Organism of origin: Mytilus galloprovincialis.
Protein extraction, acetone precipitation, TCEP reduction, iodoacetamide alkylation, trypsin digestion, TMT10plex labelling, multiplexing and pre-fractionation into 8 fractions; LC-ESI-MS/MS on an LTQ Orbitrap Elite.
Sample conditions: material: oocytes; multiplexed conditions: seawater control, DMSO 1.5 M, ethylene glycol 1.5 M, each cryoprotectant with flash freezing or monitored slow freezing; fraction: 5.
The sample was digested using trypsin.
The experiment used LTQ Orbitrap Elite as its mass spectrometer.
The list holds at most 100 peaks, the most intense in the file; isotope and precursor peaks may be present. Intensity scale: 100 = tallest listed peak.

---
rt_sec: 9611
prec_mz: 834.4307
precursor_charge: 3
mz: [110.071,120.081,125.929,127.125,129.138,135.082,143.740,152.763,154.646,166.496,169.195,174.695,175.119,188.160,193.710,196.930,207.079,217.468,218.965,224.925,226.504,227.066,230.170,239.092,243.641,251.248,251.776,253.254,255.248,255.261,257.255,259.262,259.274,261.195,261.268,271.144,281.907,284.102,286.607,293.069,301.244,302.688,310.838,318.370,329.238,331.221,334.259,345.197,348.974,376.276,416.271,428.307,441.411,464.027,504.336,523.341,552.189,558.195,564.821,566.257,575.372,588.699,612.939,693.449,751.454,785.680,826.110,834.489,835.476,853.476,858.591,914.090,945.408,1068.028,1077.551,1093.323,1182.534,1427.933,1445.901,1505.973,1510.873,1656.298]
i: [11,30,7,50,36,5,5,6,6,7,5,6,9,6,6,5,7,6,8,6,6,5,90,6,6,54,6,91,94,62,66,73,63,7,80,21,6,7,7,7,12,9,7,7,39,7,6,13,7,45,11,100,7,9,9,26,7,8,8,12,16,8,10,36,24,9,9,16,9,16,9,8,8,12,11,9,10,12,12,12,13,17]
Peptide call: [+229.1629]-VVPPEQNFTDEYC[+57.0215]GLFK[+229.1629], 0.90
Modified residues: a TMT 6/10/11-plex tag on the N-terminus, carbamidomethylation on C13 and a TMT 6/10/11-plex tag on K17; Calculated mass: 2500.2714 Da; Mass error: -0.4 ppm; Explained intensity: 32%; Bond coverage: 7 of 16; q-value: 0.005; Species: Mytilus galloprovincialis; Neutral mass: 2500.270 Da; Order taken from the database: P3-E5, Q6-Y12, G14-L15
Interpreted peaks: 428.307 = b2, 230.170 = intact tag, 127.125 = reporter, 376.276 = y1, 329.238 = b1, 129.138 = reporter, 693.449 = y4, 120.081 = immonium F, 523.341 = y2, 751.454 = b5, 853.476 = y5, 566.257 = internal-PPEQN, 301.244 = a1